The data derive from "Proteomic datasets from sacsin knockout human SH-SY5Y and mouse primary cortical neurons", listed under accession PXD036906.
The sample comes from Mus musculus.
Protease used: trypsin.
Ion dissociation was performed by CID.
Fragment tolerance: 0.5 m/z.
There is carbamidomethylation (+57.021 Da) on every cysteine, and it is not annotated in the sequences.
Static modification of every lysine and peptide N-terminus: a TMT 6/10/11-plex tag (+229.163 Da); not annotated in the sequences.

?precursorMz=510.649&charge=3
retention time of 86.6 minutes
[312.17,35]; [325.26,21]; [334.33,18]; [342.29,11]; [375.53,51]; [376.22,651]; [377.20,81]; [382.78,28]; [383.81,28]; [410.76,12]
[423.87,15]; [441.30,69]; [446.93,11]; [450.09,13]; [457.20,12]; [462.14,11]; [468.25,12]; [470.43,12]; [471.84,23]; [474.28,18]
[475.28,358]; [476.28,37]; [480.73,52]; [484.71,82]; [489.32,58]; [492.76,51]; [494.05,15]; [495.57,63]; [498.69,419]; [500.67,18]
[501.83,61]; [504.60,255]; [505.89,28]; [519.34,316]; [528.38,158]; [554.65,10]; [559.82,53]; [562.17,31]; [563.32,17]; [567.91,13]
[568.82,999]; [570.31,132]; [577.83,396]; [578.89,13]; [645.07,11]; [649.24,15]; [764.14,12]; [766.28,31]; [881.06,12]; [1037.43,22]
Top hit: NILPVDSSVK
Confidence: 0.99
PTMs: only the fixed ones; Chemical formula: C63[13C]8H122N14[15N]2O20; Calculated monoisotopic mass: 1528.9230 Da; Intensity explained: 76%; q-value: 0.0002; From protein: Myocardin-related transcription factor B (Mrtfb, P59759); Protein positions: 147-156; Taxon: Mus musculus; Precursor neutral mass: 1528.925 Da
Peak assignments: y(1) (376.22), y(2) (475.28), y(4)(2+) (325.26), y(5)(2+) (382.78), y(7)(2+) (480.73), b(3) (570.31), b(5)(2+) (383.81), b(6)(2+) (441.30), b(7)(2+) (484.71), b(9)(2+) (577.83), y(7)-H2O(2+) (471.84), b(8)-H2O (1037.43), b(8)-H2O(2+) (519.34), b(9)-H2O(2+) (568.82), b(8)(2+) or y(8)-H2O(2+) (528.38), precursor-H2O(3+) (504.60), y(1) isotope (377.20), y(2) isotope (476.28)